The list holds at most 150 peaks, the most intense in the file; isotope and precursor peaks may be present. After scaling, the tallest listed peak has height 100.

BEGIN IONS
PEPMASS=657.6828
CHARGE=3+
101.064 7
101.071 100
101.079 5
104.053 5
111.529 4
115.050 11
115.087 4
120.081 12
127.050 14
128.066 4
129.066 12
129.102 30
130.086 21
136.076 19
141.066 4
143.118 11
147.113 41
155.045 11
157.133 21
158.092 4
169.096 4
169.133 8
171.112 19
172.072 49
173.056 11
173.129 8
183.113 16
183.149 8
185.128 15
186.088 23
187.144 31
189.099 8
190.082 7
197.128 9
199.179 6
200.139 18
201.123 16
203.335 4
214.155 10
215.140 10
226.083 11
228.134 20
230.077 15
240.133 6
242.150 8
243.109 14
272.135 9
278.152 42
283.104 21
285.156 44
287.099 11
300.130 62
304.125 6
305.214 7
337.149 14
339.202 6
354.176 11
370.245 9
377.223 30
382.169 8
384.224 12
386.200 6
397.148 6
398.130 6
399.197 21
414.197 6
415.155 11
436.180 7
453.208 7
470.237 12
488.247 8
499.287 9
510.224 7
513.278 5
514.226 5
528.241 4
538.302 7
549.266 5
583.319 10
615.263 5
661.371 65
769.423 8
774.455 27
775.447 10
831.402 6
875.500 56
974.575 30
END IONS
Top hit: GNQVALGGDGQVTLGNIVMK
Certainty: very high, 99%
Also possible: none found
Formula: C83H143N25O28S
Monoisotopic mass: 1970.0255 Da
Precursor error: +0.5 ppm
Organism: Cupriavidus necator
Order not shown by the fragments: G1-N2, G7-Q11, G15-I17
Identified fragments: immonium Q at 101.07 | immonium M at 104.05 | y1-H2O at 129.10 | y1-NH3 at 130.09 | y1 at 147.11 | b2-NH3 at 155.05 | b2 at 172.07 | internal LGG at 228.13 | internal GGD at 230.08 | internal ALG at 242.15 | a3 at 272.14 | y2 at 278.15 | b3-NH3 at 283.10 | internal GQV at 285.16 | internal GGDG at 287.10 | b3 at 300.13 | y3 at 377.22 | b4-NH3 at 382.17 | internal GNIV at 384.22 | internal GQVT at 386.20 | b4 at 399.20 | b5-NH3 at 453.21 | b5 at 470.24 | b6 at 583.32 | y6 at 661.37 | y7 at 774.46 | y8 at 875.50 | y9 at 974.58

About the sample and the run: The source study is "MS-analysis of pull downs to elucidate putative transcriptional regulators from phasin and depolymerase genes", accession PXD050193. The sample was taken from Cupriavidus necator H16. The sample: strain: Re2058/pCB113 (derived from H16); material: promoter pull-down eluate from crude protein extract; medium: mineral salts medium with canola oil and urea; treatment: promoter DNA pull-down. Protein digestion was performed with trypsin. Instrument = Q Exactive HF. Multiply charged fragments may be listed at their singly charged m/z, since the data were charge-deconvoluted.